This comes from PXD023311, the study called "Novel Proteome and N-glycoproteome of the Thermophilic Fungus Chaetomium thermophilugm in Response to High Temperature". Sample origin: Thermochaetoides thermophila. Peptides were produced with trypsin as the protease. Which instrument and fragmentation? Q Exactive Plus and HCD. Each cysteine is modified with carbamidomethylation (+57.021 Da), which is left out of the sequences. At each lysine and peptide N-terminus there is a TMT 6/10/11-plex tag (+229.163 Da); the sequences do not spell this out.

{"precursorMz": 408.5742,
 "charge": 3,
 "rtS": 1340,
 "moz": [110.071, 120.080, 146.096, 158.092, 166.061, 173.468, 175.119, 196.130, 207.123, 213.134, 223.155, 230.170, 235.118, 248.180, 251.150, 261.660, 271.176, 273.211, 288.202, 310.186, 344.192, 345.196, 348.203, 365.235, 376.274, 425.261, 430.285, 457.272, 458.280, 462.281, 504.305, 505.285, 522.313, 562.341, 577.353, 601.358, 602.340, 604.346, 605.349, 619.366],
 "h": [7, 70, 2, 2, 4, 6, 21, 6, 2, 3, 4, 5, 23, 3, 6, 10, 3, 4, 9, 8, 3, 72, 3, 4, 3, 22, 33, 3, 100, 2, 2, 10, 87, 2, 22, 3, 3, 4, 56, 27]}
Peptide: DLFPPHLR - 99%
Mods: only the fixed ones | Molecular formula: C55[13C]4H91N14[15N]O13 | Explained intensity: 93% | Backbone bonds with an ion: 7 of 7 | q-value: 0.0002 | Protein: N-acetyltransferase domain-containing protein (CTHT_0010460, G0S0L7) | Position in protein: 31-38 | Protein's organism: Chaetomium thermophilum | Stretches of unproven order: none
Peaks accounted for: {"458.280": "b2", "522.313": "y4", "345.196": "b1", "120.080": "imm. F", "605.349": "b3", "430.285": "a2", "619.366": "y5", "235.118": "internal-PH", "577.353": "a3", "425.261": "y3", "175.119": "y1", "505.285": "y4-17", "261.660": "y4^2", "288.202": "y2", "310.186": "y5^2", "110.071": "imm. H", "251.150": "internal-HL", "230.170": "whole tag", "223.155": "internal-HL-28", "348.203": "internal-PHL", "213.134": "y3^2", "271.176": "y2-17", "602.340": "y5-17", "158.092": "y1-17", "207.123": "internal-PH-28", "504.305": "y4-18"}